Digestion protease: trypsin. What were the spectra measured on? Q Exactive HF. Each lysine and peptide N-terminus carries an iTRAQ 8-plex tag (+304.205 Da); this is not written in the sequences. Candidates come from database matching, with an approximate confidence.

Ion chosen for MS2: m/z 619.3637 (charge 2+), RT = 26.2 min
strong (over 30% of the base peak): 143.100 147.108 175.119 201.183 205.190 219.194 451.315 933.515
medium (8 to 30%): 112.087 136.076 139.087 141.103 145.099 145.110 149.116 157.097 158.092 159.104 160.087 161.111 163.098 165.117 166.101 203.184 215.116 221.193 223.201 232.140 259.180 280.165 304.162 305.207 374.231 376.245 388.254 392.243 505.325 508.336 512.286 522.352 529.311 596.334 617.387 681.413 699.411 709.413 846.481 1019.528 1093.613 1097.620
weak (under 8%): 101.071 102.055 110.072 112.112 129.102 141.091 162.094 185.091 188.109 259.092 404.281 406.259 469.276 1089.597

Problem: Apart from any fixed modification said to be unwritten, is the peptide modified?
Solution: Modifications to report: none.

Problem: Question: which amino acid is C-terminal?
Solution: Residue: arginine (R).

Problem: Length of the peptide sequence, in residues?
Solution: 9 amino acid residues.

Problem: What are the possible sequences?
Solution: SFGLPSIGR (0.99)

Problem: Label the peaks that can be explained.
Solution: y1+ at 175.119, y2+ at 232.140, y5+ at 529.311, y7+ at 699.411, y8+ at 846.481, b1+ at 392.243, b3+ at 596.334, b4+ at 709.413, y1-NH3+ at 158.092, y2-NH3+ at 215.116, y5-NH3+ at 512.286, Imm-R-NH3 at 112.087

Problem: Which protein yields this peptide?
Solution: Propionyl-CoA carboxylase alpha chain, mitochondrial (A0A3Q1ECV9), residues 324 to 332.

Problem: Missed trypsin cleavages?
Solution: Missed sites: 0.